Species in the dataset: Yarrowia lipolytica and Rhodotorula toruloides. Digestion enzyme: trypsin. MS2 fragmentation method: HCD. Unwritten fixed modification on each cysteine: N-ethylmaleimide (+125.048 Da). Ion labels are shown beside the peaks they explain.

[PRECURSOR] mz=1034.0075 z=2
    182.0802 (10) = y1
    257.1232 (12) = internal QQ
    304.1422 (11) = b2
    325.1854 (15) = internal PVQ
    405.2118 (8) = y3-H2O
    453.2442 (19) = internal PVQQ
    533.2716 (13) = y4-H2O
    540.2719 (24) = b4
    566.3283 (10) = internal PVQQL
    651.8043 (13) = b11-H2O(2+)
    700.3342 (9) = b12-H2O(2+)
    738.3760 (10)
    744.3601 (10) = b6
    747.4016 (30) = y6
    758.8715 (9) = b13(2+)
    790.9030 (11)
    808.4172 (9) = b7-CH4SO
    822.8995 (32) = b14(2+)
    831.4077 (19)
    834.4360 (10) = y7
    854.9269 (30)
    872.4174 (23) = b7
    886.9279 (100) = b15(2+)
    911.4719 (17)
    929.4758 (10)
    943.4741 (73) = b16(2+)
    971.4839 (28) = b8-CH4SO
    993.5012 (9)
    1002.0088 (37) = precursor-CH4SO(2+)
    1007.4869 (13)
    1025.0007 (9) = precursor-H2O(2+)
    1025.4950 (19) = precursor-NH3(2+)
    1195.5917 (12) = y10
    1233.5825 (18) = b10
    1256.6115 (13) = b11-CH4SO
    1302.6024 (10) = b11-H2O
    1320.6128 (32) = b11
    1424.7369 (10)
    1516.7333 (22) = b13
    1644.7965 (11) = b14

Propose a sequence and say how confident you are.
{"M[Oxidation]RHVGFQYPTSPVQQLY": "85%", "MRH[Oxidation]VGFQYPTSPVQQLY": "10%"}
Too few site-determining ions to place the modification firmly.